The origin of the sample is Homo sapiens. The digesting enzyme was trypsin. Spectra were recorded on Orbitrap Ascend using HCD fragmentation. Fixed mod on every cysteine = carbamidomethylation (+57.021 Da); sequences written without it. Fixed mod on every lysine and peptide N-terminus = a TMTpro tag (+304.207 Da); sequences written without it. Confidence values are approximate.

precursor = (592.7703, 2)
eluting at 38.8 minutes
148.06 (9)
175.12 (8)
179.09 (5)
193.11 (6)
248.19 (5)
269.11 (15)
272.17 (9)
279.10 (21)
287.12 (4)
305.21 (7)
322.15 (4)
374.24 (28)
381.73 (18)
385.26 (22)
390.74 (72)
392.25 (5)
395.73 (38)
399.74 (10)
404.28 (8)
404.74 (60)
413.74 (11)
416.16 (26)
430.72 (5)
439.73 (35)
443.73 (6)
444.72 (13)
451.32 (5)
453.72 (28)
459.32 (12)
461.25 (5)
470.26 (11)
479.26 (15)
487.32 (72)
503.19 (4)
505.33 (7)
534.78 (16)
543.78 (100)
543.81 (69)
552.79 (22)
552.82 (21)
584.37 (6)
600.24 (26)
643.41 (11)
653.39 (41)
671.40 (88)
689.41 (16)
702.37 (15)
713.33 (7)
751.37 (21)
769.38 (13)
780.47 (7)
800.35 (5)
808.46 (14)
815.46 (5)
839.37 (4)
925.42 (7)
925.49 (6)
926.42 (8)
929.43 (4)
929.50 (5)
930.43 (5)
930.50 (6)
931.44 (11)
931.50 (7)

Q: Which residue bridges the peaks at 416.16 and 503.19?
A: Peak-to-peak difference 87.03; matches serine (S), residue mass 87.03.

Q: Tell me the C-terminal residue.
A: Glutamate (E).

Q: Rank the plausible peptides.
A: {"S(ph)LPSHME": "confident"}

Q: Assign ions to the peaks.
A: 148.06 y1 | 279.10 y2 | 416.16 y3 | 503.19 y4 | 600.24 y5 | 713.33 y6 | 769.38 b4 | 453.72 b5++ | 487.32 b2-H3PO4 | 584.37 b3-H3PO4 | 671.40 b4-H3PO4 | 751.37 b4-H2O | 808.46 b5-H3PO4 | 404.74 b5-H3PO4++ | 444.72 b5-H2O++ | 470.26 b6-H3PO4++ | 543.78 prec-H3PO4++ | 269.11 internal HM | 322.15 internal PSH | 305.21 intact tag

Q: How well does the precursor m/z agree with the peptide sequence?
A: A theoretical m/z of 592.7707 puts the error at -0.7 ppm.

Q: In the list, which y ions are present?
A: y1, y2, y3, y4, y5 and y6.

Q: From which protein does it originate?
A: Intermembrane lipid transfer protein VPS13D (VPS13D, Q5THJ4), residues 1724 to 1730.